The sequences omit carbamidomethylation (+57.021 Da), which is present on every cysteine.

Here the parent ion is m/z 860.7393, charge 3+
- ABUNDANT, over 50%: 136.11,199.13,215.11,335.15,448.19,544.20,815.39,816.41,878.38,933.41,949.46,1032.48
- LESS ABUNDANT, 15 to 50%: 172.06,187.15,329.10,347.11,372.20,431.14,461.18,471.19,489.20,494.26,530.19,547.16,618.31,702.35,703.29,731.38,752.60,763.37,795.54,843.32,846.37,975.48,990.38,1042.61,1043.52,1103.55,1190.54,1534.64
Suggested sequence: GNYLVNWCPASQSAVSDLEVENK (prob. 99%)
PTMs: only the fixed ones
Chemical formula: C111H170N30O39S
Explained intensity: 48%
Bond coverage: 13 of 22
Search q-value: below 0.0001
Protein match: Valine--tRNA ligase (valS, Q10YZ0)
Organism: Trichodesmium erythraeum
Neutral mass: 2579.196 Da
Interpreted peaks:
y8	933.41
b3	335.15
b4	448.19
Imm-Y	136.11
b15-18(2+)	815.39
y9	1032.48
y4	489.20
y6	731.38
y11	1190.54
b2	172.06
b4-17	431.14
y10	1103.55
b8-17	990.38
y13(2+)	703.29
y7	846.37
y5	618.31
b5	547.16
b5-17	530.19

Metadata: The sample was prepared from Trichodesmium erythraeum IMS101. The protease here was trypsin. Acquisition was done on Orbitrap Fusion. Low-resolution MS/MS; allow 0.5 m/z on fragment masses.